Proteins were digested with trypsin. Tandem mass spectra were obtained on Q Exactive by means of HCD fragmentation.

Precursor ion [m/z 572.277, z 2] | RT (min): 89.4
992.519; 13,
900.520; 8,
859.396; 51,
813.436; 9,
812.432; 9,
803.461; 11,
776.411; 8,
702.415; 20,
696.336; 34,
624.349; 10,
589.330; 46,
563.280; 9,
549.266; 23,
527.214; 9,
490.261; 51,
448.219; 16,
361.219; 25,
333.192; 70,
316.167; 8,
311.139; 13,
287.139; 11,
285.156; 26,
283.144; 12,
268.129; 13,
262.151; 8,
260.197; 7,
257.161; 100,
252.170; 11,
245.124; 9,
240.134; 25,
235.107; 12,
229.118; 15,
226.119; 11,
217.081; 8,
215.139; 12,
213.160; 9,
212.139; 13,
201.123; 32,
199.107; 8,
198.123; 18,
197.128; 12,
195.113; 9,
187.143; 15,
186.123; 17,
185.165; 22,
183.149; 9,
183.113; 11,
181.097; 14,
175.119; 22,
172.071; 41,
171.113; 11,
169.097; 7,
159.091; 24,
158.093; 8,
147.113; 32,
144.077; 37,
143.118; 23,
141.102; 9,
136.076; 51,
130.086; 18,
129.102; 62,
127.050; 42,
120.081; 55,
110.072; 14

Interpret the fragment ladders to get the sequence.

The precursor at m/z 572.277, charge 2+, has a neutral mass of 1142.539 Da.

y ladder (C-terminus first), start = water + proton (19.018):
y1 147.113: +128.095 = K
y2 333.192: +186.079 = W
y4 549.266: +216.074 = maybe D + T, or E + S; order not shown
y6 859.396: +310.130 = maybe F + Y; order not shown
Intact peptide (MH+) less the final y ion: 284.15 = maybe Q + R; order not shown

b ladder, starting at 1.007 for a proton, read from the N-terminus:
b1 172.071: +171.064 = N with the terminal +57.02
b2 285.156: +113.085 = L/I
b3 448.219: +163.063 = Y
b5 696.336: +248.117 = maybe F + T; order not shown
MH+ minus water minus the last b ion: 429.20 = an open gap

From b 448.219, y 549.266 and the neutral mass: 147.07 = F
From b 696.336, y 549.266 and the neutral mass: 101.05 = T
From b 696.336, y 333.192 and the neutral mass: 115.03 = D

The peptide in the match is (+57.02)-NLYFTDWK, at 1142.540 Da by calculation. The mass differences alone cannot distinguish L from I.

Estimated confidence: high
Interpreted peaks: 147.113 y1+; 333.192 y2+; 549.266 y4+; 859.396 y6+; 172.071 b1+; 285.156 b2+; 448.219 b3+; 696.336 b5+; 129.102 y1-H2O+; 130.086 y1-NH3+; 316.167 y2-NH3+; 268.129 b2-NH3+; 144.077 a1+; 257.161 a2+; 217.081 internal TD; 283.144 internal YF-CO; 311.139 internal YF; 527.214 internal YFTD; 120.081 immonium F; 136.076 immonium Y; 159.091 immonium W